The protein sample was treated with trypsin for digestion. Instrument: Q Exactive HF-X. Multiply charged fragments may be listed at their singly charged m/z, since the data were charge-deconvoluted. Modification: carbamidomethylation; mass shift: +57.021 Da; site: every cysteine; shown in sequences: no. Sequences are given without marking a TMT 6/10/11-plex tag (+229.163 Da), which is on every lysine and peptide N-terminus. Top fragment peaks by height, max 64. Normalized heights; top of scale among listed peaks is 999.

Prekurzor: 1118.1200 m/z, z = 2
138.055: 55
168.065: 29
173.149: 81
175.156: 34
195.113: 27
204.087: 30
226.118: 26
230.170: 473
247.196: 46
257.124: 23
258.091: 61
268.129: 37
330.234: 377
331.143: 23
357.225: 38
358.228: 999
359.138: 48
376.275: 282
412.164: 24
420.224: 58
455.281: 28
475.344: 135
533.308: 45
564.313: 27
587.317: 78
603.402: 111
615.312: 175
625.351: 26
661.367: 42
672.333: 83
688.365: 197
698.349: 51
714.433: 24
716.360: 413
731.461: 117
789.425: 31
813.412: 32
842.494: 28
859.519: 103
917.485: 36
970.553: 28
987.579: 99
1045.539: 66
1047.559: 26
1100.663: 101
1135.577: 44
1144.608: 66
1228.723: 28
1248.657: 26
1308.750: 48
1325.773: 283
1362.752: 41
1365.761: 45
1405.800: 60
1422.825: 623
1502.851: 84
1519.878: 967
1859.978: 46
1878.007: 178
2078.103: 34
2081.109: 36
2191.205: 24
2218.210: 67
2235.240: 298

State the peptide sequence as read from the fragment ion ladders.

A neutral mass of 2234.225 Da follows from the precursor at m/z 1118.1200 with charge 2+.

Beginning at water plus a proton (19.018), read the y ions from the C-terminus:
y1 376.275: +357.257 = K(+229.16)
y2 475.344: +99.069 = V
y3 603.402: +128.058 = Q
y4 731.461: +128.059 = Q
y5 859.519: +128.058 = Q
y6 987.579: +128.060 = Q
y7 1100.663: +113.084 = L/I
y8 1228.723: +128.060 = Q
y9 1325.773: +97.050 = P
y10 1422.825: +97.052 = P
y11 1519.878: +97.053 = P
y ion 1878.007: +358.129 = a gap, left open
Mass difference, last y ion to MH+: 357.23 = Q with the terminal +229.16

b ladder (N-terminus first), start = proton (1.007):
b1 358.228: +357.221 = Q with the terminal +229.16
b2 455.281: +97.053 = P
b3 615.312: +160.031 = C(+57.02)
b4 716.360: +101.048 = T
b5 813.412: +97.052 = P
b ion 1135.577: +322.165 = a gap, left open
b ion 1248.657: +113.080 = L/I
b ion 1859.978: +611.321 = a gap, left open
Between the last b ion and the whole peptide (MH+ - H2O): 357.24 = K(+229.16)

For the matched peptide, QPCTPPPQLQQQQVK, the calculated mass is 2234.225 Da. Telling L from I takes more than these masses.

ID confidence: 0.99
Peaks accounted for: y1 = 376.275; y2 = 475.344; y3 = 603.402; y4 = 731.461; y5 = 859.519; y6 = 987.579; y7 = 1100.663; y8 = 1228.723; y9 = 1325.773; y10 = 1422.825; y11 = 1519.878; y14 = 1878.007; b1 = 358.228; b2 = 455.281; b3 = 615.312; b4 = 716.360; b5 = 813.412; b8 = 1135.577; b9 = 1248.657; b14 = 1859.978; y4-NH3 = 714.433; y5-NH3 = 842.494; y6-NH3 = 970.553; y9-NH3 = 1308.750; y10-NH3 = 1405.800; y11-NH3 = 1502.851; b4-H2O = 698.349; a1 = 330.234; a3 = 587.317; a4 = 688.365; parent = 2235.240; int. PP = 195.113; int. PQ = 226.118; int. QQ = 257.124; int. PC = 258.091; int. PCT = 359.138; int. PPPQ = 420.224; int. PPPQL = 533.308; int. PPQLQ = 564.313; int. PPPQLQ = 661.367; cleaved tag = 230.170